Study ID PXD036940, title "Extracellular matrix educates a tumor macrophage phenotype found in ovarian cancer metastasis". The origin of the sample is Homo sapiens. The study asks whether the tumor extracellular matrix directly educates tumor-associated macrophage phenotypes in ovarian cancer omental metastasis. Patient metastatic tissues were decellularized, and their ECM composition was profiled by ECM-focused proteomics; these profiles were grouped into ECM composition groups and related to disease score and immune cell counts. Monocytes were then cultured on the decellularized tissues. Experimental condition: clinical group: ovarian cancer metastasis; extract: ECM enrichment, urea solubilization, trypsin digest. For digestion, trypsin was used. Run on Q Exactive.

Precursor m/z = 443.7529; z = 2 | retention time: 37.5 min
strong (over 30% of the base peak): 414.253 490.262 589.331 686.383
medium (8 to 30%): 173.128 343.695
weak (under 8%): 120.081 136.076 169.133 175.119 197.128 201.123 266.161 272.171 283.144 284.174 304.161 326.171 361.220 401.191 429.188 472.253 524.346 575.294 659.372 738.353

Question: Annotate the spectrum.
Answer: 175.119 [y1], 361.220 [y3], 490.262 [y4], 589.331 [y5], 686.383 [y6], 343.695 [y6^2], 201.123 [b2], 472.253 [y4-H2O], 173.128 [a2], 169.133 [VP-CO internal], 197.128 [VP internal], 326.171 [PVE internal]

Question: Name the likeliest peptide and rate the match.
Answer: TVPVEVSR (99%)

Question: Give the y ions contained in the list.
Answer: y1, y3, y4, y5 and y6.

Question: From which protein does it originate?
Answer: Clusterin (CLU, P10909), residues 418 to 425.

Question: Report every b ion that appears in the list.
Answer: b2.